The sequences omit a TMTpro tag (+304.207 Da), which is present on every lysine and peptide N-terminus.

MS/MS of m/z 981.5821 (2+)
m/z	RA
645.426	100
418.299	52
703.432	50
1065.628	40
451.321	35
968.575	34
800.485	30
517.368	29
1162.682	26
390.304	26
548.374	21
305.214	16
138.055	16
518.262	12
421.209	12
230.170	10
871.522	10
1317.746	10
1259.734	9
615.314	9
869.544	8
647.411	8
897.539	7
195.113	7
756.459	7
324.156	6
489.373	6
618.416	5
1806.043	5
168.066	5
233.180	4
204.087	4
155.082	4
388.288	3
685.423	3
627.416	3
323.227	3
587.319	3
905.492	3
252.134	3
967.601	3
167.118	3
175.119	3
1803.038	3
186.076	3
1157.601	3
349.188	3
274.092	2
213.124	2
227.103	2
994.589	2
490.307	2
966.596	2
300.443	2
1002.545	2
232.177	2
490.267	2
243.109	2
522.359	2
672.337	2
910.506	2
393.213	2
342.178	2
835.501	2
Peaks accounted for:
| m/z | ion |
|---|---|
| 451.321 | y1 +K |
| 548.374 | y2 +P |
| 645.426 | y3 +P |
| 871.522 | y5 +PE |
| 968.575 | y6 +P |
| 1065.628 | y7 +P |
| 1162.682 | y8 +P |
| 1259.734 | y9 +P |
| 418.299 | b1 +L |
| 517.368 | b2 +V |
| 703.432 | b4 +EG |
| 800.485 | b5 +P |
| 897.539 | b6 +P |
| 994.589 | b7 +P |
| 1317.746 | b10 +PPE |
| 627.416 | y3-H2O |
| 756.459 | y4-H2O |
| 685.423 | b4-H2O |
| 390.304 | a1 |
| 489.373 | a2 |
| 618.416 | a3 |
| 869.544 | a6 |
| 966.596 | a7 |
| 155.082 | internal GP |
| 167.118 | internal PP-CO |
| 195.113 | internal PP |
| 227.103 | internal PE |
| 252.134 | internal GPP |
| 324.156 | internal PPE |
| 349.188 | internal GPPP |
| 421.209 | internal PPPE |
| 518.262 | internal PPPPE |
| 615.314 | internal PPPPPE |
| 305.214 | cleaved tag |
| 967.601 | a7 iso1 |
Possible sequences:
1. LVEGPPPPPEPPK	near certain
Mass error: +0.7 ppm
Share of listed intensity explained: 85%
From protein: Large ribosomal subunit protein uL22m (MRPL22, Q9NWU5)
Position in protein: 172-184
Measured neutral mass: 1961.150 Da

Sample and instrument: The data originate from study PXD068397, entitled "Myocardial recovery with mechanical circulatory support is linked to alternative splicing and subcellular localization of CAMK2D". Source organism: Homo sapiens. Cleavage enzyme: trypsin. Run on Q Exactive HF-X. The peak lists were processed by MaxQuant, which moves fragments of known charge to their 1+ m/z.